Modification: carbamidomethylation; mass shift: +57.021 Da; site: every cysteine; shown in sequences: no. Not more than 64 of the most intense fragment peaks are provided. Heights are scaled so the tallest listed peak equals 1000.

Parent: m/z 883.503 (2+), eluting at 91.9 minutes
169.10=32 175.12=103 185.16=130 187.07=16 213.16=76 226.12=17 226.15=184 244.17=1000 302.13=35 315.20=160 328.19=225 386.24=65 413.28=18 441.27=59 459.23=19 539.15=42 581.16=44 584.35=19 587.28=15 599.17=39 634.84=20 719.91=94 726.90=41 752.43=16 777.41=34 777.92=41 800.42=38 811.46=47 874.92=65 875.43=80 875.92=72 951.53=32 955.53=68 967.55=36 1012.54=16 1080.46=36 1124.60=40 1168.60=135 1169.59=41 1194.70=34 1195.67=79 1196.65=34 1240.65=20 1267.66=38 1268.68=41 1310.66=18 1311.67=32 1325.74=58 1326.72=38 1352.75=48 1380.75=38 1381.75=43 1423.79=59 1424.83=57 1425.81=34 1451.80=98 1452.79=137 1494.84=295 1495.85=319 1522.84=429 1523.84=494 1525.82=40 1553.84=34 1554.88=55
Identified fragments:
* 244.17 = y2+
* 315.20 = y3+
* 386.24 = y4+
* 811.46 = y9+
* 967.55 = y10+
* 1194.70 = y12+
* 1325.74 = y13+
* 719.91 = y14++
* 1553.84 = y15+
* 777.41 = y15++
* 213.16 = b2+
* 328.19 = b3+
* 441.27 = b4+
* 955.53 = b8+
* 1267.66 = b12+
* 1380.75 = b13+
* 1451.80 = b14+
* 1522.84 = b15+
* 226.15 = y2-H2O+
* 185.16 = a2+
* 413.28 = a4+
* 1494.84 = a15+
* 169.10 = AP internal
* 777.92 = y15++ 13C
* 1268.68 = b12+ 13C
* 1381.75 = b13+ 13C
* 1452.79 = b14+ 13C
* 1495.85 = a15+ 13C
* 1523.84 = b15+ 13C
Possible identities:
#1 VIDLMQVRPSAGLAAPK (prob. 99%)
Mods: none
Calculated mass: 1764.9920 Da
Explained intensity: 74%
Organism: Ruegeria pomeroyi

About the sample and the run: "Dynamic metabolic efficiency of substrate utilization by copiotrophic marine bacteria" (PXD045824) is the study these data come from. Species in the dataset: Alteromonas macleodii and Ruegeria pomeroyi DSS-3. The sample: strain: DSS-3; material: cells; medium: acetate. Protein cleavage by trypsin. The spectra were recorded on Orbitrap Fusion.